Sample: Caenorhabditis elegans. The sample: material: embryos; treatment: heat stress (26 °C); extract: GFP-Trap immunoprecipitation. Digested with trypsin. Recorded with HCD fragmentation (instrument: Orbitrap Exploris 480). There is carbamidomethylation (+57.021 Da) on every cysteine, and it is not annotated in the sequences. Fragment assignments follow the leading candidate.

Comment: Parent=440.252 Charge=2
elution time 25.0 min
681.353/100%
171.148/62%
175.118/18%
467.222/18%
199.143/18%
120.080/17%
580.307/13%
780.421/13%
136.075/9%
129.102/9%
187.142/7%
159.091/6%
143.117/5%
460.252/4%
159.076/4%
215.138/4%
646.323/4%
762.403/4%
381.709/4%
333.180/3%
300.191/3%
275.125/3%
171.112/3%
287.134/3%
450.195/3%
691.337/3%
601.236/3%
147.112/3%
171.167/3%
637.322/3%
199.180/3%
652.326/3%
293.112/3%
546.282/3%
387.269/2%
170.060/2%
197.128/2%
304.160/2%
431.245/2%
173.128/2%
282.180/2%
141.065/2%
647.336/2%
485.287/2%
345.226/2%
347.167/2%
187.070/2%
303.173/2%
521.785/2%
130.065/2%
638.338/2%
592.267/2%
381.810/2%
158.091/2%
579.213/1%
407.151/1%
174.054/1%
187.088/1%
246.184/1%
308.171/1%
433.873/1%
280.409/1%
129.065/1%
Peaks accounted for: 175.118 (y1 +R), 304.160 (y2 +E), 467.222 (y3 +Y), 580.307 (y4 +L), 681.353 (y5 +T), 780.421 (y6 +V), 199.143 (b2 +VV), 300.191 (b3 +T), 158.091 (y1-NH3), 287.134 (y2-NH3), 450.195 (y3-NH3), 381.709 (y6-H2O^2+), 282.180 (b3-H2O), 171.148 (a2), 431.245 (parent-H2O^2+), 187.142 (internal TL-CO), 197.128 (internal TL-H2O), 215.138 (internal TL), 293.112 (internal YE), 136.075 (imm. Y)
Proposed peptides:
1. VVTLYER, 99%
Matched intensity: 69%; Protein: N-terminal acetyltransferase B complex subunit NAA25 homolog (cra-1, Q21986); Location: 97-103; Organism: Caenorhabditis elegans; Stretches of unproven order: none